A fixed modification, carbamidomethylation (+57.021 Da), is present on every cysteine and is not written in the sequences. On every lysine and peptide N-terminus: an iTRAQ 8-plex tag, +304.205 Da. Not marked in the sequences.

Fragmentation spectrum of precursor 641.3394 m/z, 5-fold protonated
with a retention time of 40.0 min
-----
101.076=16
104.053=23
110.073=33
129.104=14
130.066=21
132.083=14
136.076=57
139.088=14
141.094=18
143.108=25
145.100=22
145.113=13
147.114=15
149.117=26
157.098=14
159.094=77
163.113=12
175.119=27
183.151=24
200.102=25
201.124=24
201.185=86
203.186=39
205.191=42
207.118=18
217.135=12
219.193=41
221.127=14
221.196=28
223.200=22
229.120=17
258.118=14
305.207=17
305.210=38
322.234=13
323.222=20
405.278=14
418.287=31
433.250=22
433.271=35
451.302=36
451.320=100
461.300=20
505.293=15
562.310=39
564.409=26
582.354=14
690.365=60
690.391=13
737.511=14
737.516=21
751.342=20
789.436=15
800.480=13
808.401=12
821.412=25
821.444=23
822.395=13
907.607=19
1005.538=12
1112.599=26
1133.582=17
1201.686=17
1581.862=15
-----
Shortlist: {"QEQMLAQYIESFTQGSIEAHKR": "90%"}
Formula: C126[13C]14H224N38[15N]2O43S | Mass error: -3.0 ppm | Bonds covered: 9 of 21 | Species: Felis catus | Residues whose order the peaks leave open: L5-A6, Y8-S11, F12-Q14, G15-K21
Peak assignments: 104.05 imm M, 110.07 imm H, 136.08 imm Y, 175.12 y1, 305.21 tag ion, 405.28 a1, 433.27 b1, 562.31 b2, 690.37 b3, 789.44 y11++, 821.41 b4, 1005.54 b6, 1133.58 b7, 1201.69 y8

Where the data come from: Taxonomy: Felis catus. Conditions of this sample: time: 7 days post-infection. The peptides come from proteins digested with trypsin. The mass spectrometer was TripleTOF 5600.